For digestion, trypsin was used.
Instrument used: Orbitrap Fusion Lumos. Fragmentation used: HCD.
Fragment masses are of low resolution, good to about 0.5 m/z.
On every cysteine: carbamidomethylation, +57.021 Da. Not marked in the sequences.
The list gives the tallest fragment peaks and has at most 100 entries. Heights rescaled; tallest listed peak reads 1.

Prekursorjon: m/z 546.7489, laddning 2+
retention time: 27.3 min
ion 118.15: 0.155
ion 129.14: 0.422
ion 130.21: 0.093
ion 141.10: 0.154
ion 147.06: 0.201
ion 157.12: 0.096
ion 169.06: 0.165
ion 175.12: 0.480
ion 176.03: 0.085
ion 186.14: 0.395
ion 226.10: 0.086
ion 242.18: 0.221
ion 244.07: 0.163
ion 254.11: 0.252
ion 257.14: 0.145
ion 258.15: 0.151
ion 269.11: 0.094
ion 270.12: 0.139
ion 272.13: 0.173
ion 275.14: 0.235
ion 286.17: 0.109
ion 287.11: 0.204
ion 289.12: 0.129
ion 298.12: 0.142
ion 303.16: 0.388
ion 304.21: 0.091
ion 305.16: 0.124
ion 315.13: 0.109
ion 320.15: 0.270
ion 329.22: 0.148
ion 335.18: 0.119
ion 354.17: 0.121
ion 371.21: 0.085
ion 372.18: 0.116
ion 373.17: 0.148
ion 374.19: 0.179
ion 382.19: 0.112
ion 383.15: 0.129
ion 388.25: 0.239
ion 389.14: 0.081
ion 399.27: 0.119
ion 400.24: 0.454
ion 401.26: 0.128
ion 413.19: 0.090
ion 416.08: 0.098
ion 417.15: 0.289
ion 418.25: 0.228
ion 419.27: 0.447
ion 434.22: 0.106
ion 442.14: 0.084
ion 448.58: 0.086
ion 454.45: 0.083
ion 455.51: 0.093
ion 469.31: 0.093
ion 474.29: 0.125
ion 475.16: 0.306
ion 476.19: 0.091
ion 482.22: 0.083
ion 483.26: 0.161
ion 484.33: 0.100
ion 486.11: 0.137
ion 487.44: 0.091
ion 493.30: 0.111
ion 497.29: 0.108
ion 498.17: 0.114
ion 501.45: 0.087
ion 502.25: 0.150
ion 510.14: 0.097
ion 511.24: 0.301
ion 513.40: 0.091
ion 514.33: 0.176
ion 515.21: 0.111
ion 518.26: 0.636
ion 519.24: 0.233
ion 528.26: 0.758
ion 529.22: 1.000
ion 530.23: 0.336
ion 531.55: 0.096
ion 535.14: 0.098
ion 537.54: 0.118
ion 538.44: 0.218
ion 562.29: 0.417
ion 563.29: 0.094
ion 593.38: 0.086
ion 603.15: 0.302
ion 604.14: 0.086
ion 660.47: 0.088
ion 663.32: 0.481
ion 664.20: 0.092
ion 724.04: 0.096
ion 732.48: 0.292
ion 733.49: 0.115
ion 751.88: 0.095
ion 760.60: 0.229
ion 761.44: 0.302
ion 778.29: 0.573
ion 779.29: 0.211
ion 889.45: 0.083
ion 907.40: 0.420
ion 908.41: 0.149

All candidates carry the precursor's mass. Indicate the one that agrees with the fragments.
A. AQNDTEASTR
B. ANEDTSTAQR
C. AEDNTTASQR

B: ANEDTSTAQR. The b and y ion matches total 7 for A, 13 for B and 7 for C.

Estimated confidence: near certain
Fragment ions:
157.12,y1-H2O
169.06,b2-NH3
175.12,y1
186.14,b2
286.17,y2-NH3
287.11,a3
298.12,b3-NH3
303.16,y2
315.13,b3
374.19,y3
413.19,b4-NH3
475.16,y4
476.19,y4 isotope
511.24,y9^2+
562.29,y5
563.29,y5 isotope
663.32,y6
664.20,y6 isotope
778.29,y7
779.29,y7 isotope
907.40,y8
908.41,y8 isotope